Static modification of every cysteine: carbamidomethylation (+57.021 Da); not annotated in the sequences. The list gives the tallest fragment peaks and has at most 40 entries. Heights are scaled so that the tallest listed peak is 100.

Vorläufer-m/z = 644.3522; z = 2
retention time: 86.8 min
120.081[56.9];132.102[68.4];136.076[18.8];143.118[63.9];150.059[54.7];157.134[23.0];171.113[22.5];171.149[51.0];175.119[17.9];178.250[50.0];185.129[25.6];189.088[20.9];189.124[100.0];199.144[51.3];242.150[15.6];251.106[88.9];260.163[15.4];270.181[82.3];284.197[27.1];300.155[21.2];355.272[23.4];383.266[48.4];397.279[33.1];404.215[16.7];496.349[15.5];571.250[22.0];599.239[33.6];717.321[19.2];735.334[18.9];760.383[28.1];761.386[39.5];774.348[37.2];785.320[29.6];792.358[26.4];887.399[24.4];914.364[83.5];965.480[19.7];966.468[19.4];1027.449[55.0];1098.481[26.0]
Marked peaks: 150.059: y1; 251.106: y2; 735.334: y8; 792.358: y9; 199.144: b2; 270.181: b3; 383.266: b4; 496.349: b5; 717.321: y8-H2O; 774.348: y9-H2O; 171.149: a2; 355.272: a4; 284.197: int. VAL; 397.279: int. VALL
Assignment: VVALLGPATSGATM (0.99)
Modified residues: none; Chemical formula: C56H98N14O18S; Theoretical neutral mass: 1286.6904 Da; Matched intensity: 39%; Precursor neutral mass: 1286.690 Da; Specificity: one end was not made by the enzyme

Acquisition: The sample was sourced from Moorella thermoacetica ATCC 39073. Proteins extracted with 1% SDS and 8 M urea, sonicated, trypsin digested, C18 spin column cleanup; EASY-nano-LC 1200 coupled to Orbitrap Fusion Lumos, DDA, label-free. Sample details: strain: ATCC 39073. The digest was prepared with trypsin. Mass spectrometer Orbitrap Fusion Lumos, fragmentation HCD.